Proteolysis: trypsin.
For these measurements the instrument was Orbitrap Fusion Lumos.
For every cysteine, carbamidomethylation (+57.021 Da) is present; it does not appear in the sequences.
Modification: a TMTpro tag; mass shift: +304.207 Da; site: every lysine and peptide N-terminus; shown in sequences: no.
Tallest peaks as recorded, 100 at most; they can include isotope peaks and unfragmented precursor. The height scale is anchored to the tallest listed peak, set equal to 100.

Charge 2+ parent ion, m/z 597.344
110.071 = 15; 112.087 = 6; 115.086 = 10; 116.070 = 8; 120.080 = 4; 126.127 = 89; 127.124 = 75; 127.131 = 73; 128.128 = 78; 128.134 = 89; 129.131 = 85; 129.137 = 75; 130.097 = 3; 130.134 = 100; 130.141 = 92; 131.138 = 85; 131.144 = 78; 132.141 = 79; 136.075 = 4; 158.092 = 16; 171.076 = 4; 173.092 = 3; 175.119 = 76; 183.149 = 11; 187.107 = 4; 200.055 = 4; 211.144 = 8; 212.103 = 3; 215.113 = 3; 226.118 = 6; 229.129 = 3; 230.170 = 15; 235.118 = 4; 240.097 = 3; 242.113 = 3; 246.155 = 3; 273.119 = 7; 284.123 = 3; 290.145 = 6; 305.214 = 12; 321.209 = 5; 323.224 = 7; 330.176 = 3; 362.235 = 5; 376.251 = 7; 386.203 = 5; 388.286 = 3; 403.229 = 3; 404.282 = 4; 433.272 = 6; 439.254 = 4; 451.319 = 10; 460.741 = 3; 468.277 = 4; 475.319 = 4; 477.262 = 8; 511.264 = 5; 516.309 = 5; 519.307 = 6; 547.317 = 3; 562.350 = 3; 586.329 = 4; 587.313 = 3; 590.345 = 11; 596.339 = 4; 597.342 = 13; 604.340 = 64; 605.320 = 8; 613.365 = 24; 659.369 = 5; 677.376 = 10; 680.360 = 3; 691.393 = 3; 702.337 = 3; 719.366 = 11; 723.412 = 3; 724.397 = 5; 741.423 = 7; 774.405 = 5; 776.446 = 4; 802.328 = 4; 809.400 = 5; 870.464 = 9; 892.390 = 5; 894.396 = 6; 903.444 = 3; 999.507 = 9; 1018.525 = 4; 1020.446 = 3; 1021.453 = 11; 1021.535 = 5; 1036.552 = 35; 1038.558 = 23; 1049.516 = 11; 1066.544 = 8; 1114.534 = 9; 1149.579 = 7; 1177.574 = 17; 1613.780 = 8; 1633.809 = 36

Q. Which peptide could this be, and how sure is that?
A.
#1 GLN(+0.98)SVATAR | almost certain

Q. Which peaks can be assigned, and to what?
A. y_1 175.119, y_2 246.155, y_6 604.340, y_7 719.366, b_1 362.235, b_2 475.319, b_3 590.345, b_4 677.376, b_5 776.446, y_1-NH3 158.092, y_2-NH3 229.129, y_3-NH3 330.176, y_6-H2O 586.329, y_6-NH3 587.313, y_7-NH3 702.337, b_4-H2O 659.369, a_3 562.350, p^2 597.342, Imm-R-NH3 112.087, tag ion 305.214, tag reporter 126.127, tag reporter 127.124, tag reporter 127.131, tag reporter 128.128, tag reporter 128.134, tag reporter 129.131, tag reporter 129.137, tag reporter 130.134, tag reporter 130.141, tag reporter 131.138, tag reporter 131.144, tag reporter 132.141

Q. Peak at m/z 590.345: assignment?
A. The signal at m/z 590.345 corresponds to b_3, namely the first 3 residues (GLN), charge 1+.

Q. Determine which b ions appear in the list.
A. b1, b2, b3, b4 and b5.